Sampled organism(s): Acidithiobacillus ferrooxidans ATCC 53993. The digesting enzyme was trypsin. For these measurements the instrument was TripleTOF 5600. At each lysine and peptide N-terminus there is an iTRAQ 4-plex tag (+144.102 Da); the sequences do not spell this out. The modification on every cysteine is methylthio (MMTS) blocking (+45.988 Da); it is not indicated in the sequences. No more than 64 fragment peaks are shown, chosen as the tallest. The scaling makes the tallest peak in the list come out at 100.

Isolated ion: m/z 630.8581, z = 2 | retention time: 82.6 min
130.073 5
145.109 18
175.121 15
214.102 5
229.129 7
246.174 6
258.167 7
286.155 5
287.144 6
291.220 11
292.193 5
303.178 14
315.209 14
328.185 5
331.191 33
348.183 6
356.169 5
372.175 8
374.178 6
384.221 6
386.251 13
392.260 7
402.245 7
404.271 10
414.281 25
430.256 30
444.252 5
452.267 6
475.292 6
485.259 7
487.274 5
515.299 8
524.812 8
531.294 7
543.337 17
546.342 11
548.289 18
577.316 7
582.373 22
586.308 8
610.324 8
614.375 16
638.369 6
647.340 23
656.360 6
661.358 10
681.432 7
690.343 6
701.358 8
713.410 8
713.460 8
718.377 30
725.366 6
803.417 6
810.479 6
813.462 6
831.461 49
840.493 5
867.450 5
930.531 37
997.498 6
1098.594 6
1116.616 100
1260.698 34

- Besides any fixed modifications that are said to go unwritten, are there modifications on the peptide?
  No, nothing to report.

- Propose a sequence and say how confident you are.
  WVIAVSGSAAR
Certainty: firm, 99%

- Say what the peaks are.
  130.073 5 ?
145.109 18 whole tag
175.121 15 y1
214.102 5 ?
229.129 7 y2-NH3
246.174 6 ?
258.167 7 ?
286.155 5 ?
287.144 6 ?
291.220 11 ?
292.193 5 ?
303.178 14 ?
315.209 14 ?
328.185 5 ?
331.191 33 b1
348.183 6 ?
356.169 5 ?
372.175 8 ?
374.178 6 ?
384.221 6 ?
386.251 13 ?
392.260 7 ?
402.245 7 ?
404.271 10 ?
414.281 25 ?
430.256 30 b2
444.252 5 ?
452.267 6 ?
475.292 6 ?
485.259 7 ?
487.274 5 ?
515.299 8 ?
524.812 8 ?
531.294 7 ?
543.337 17 b3
546.342 11 ?
548.289 18 y6
577.316 7 ?
582.373 22 ?
586.308 8 ?
610.324 8 ?
614.375 16 b4
638.369 6 ?
647.340 23 y7
656.360 6 ?
661.358 10 ?
681.432 7 ?
690.343 6 ?
701.358 8 y8-NH3
713.410 8 ?
713.460 8 b5
718.377 30 y8
725.366 6 ?
803.417 6 ?
810.479 6 ?
813.462 6 y9-H2O
831.461 49 y9
840.493 5 ?
867.450 5 ?
930.531 37 y10
997.498 6 ?
1098.594 6 ?
1116.616 100 ?
1260.698 34 ?

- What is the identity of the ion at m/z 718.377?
  The ion y8 accounts for m/z 718.377: the last 8 residues (AVSGSAAR), charge 1+.